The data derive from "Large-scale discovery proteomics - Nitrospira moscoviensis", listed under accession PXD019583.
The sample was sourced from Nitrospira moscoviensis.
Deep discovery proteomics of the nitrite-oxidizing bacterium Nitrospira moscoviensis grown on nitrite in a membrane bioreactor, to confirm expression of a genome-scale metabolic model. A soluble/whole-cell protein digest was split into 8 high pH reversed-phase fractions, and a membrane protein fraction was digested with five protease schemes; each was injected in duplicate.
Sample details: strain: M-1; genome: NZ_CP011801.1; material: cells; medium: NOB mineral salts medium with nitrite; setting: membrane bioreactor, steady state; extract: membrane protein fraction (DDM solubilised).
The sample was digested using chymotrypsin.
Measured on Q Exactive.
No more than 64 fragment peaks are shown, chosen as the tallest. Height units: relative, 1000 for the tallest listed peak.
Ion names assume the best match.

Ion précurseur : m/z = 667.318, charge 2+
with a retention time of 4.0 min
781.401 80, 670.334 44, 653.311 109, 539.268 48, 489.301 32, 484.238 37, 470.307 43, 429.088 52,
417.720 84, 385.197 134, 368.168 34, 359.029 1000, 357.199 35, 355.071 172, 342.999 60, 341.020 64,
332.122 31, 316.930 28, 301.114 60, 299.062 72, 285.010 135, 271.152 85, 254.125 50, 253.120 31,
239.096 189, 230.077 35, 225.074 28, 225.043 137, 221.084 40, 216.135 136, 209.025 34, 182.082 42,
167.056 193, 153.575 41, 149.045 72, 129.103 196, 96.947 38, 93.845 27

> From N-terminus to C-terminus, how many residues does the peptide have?
Residues: 12.

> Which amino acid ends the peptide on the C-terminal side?
Tyrosine, symbol Y.

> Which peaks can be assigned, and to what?
182.082 [y1 +Y], 253.120 [y2 +A], 271.152 [b2 +NR], 385.197 [b3 +N], 539.268 [b5 +PG], 653.311 [b6 +N], 781.401 [b7 +K], 254.125 [b2-NH3], 368.168 [b3-NH3], 417.720 [b8-H2O++], 357.199 [a3]

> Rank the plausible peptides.
NRNPGNKANDAY (confidence 99%)

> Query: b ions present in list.
b2, b3, b5, b6 and b7.